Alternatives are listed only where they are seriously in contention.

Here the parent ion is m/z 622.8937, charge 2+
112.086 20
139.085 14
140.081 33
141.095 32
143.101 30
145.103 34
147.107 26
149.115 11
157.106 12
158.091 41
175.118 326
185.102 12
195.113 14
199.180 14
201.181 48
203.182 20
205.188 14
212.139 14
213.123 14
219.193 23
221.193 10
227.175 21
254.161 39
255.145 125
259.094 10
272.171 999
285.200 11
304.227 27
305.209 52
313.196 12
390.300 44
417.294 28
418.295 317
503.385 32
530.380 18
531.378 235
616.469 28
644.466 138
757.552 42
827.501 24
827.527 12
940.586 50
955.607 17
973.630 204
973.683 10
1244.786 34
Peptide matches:
- [iTRAQ8plex]-LLILTDPR	very high
Theoretical neutral mass: 1243.7807 Da; Matched intensity: 82%; Bonds covered: 6 of 7; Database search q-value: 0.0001
Explained peaks:
272.171: y2
175.118: y1
418.295: b1
531.378: b2
973.630: b6
644.466: b3
255.145: y2-NH3
390.300: a1
757.552: b4
158.091: y1-NH3
254.161: y2-H2O
1244.786: parent
503.385: a2
616.469: a3
827.501: y7
227.175: internal LI
112.086: Imm-R-NH3
955.607: b6-H2O
199.180: internal LI-CO

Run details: Biological source: Arachis hypogaea. The sample: run type: fraction series; material: shell; extract: high-pH reversed-phase peptide fraction; itraq channels: mixed treatment conditions. Enzymatic digestion was performed using trypsin. Instrument: TripleTOF 5600.